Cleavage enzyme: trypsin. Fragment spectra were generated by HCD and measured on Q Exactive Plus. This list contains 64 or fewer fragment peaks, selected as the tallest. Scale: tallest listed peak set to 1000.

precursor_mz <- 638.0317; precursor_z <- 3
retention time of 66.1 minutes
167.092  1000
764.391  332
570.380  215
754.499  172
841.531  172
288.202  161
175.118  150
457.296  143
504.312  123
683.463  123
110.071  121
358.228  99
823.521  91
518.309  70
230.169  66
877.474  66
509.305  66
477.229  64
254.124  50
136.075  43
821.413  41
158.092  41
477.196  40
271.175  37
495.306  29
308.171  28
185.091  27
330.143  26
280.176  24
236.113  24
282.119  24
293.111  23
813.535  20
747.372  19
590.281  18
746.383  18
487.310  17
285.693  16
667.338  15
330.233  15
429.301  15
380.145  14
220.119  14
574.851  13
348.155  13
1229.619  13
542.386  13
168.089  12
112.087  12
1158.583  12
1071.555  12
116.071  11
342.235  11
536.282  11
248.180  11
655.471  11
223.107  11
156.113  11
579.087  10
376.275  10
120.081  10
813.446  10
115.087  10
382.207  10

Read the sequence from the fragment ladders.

The precursor at m/z 638.0317 with charge 3+ has a neutral mass of 1911.073 Da.

y-ion ladder, read starting at the C-terminus, from H2O plus a proton (19.018):
y1 175.118: +156.100 = R
y2 288.202: +113.084 = L/I
y ion 667.338: +379.136 = a gap, left open
y ion 764.391: +97.053 = P
y ion 877.474: +113.083 = L/I
y ion 1071.555: +194.081 = H(+57.02)
y ion 1158.583: +87.028 = S
y ion 1229.619: +71.036 = A
Taking the last y ion from MH+ leaves 682.46 = a gap, left open

b series read N-terminus first; origin at a proton (1.007):
b1 358.228: +357.221 = Q with the terminal +229.16
b2 457.296: +99.068 = V
b3 570.380: +113.084 = L/I
b4 683.463: +113.083 = L/I
b5 754.499: +71.036 = A
b6 841.531: +87.032 = S

Combined: [+229.1629]-QVLLASH[+57.0215]LP[379.136]LR. These steps give only the mass of each gap. Read L as L or I.

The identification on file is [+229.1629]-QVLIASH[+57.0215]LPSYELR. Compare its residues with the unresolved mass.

The gap of 379.136 is SYE, calculated 379.138.
The whole peptide comes to 1911.078 Da, against 1911.073 measured.

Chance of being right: 90%
Marked peaks: y(6) = 764.391, b(3) = 570.380, b(5) = 754.499, b(6) = 841.531, y(2) = 288.202, y(1) = 175.118, b(2) = 457.296, b(4) = 683.463, Imm-H = 110.071, b(1) = 358.228, b(6)-H2O = 823.521, b(7)^2 = 518.309, tag ion = 230.169, y(7) = 877.474, b(7)-H2O^2 = 509.305, int. SH[+57.0215]-CO = 254.124, Imm-Y = 136.075, y(1)-NH3 = 158.092, int. PSYE = 477.196, y(2)-NH3 = 271.175, int. H[+57.0215]L = 308.171, int. PS = 185.091, int. PSY-H2O = 330.143, int. H[+57.0215]L-CO = 280.176, int. SH[+57.0215] = 282.119, int. YE = 293.111, a(6) = 813.535, y(6)-NH3 = 747.372, int. PSYEL = 590.281, y(6)-H2O = 746.383, y(5) = 667.338, a(1) = 330.233, a(2) = 429.301, int. SYE = 380.145, b(8)^2 = 574.851, int. PSY = 348.155, y(10) = 1229.619, a(3) = 542.386, Imm-R-NH3 = 112.087, y(9) = 1158.583, y(8) = 1071.555, y(8)^2 = 536.282, a(4) = 655.471